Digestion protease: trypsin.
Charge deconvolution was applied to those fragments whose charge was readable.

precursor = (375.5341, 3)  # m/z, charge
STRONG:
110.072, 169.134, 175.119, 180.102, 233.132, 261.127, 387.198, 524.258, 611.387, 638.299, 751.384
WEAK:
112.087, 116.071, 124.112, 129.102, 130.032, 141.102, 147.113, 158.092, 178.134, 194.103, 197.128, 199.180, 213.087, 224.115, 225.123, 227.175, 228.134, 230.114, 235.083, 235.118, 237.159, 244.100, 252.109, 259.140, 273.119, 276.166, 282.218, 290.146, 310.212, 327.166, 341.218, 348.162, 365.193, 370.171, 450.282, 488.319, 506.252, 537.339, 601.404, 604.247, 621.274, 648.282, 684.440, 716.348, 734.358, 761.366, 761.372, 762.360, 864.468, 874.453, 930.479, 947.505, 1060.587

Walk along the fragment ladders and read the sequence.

The neutral mass calculated from the precursor m/z 375.5341 and charge 3+ is 1123.580 Da.

y series | from C-terminus | start H2O + H+ (19.018):
y1 175.119: +156.101 = R
y2 290.146: +115.027 = D
y3 387.198: +97.052 = P
y4 524.258: +137.060 = H
y5 638.299: +114.041 = N
y6 751.384: +113.085 = L/I
y7 864.468: +113.084 = L/I
Last y ion to whole peptide (MH+): 260.12 = a gap, perhaps L/I + M(+15.99), or P + Y

Combined: (260.12 Da)LLNHPDR. These steps give only the mass of each gap. L is written for L/I.

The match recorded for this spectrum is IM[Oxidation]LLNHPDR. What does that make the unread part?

IM[Oxidation] accounts for the 260.12 gap (calc. 260.119).
Whole peptide: calculated 1123.581 Da, measured 1123.580.

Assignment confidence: 99%
Assignments:
387.198  y3
175.119  y1
638.299  y5
110.072  H immonium
751.384  y6
524.258  y4
233.132  a2
261.127  b2
197.128  b2-CH4SO
734.358  y6-NH3
621.274  y5-NH3
199.180  LL-CO internal
194.103  y3++
864.468  y7
947.505  y8-CH4SO
252.109  NH internal
290.146  y2
370.171  y3-NH3
310.212  b3-CH4SO
365.193  LNH internal
227.175  LL internal
224.115  NH-CO internal
273.119  y2-NH3
537.339  b5-CH4SO
158.092  y1-NH3
506.252  y8++
228.134  LN internal
213.087  PD internal
235.118  HP internal
112.087  R-NH3 immonium
341.218  LLN internal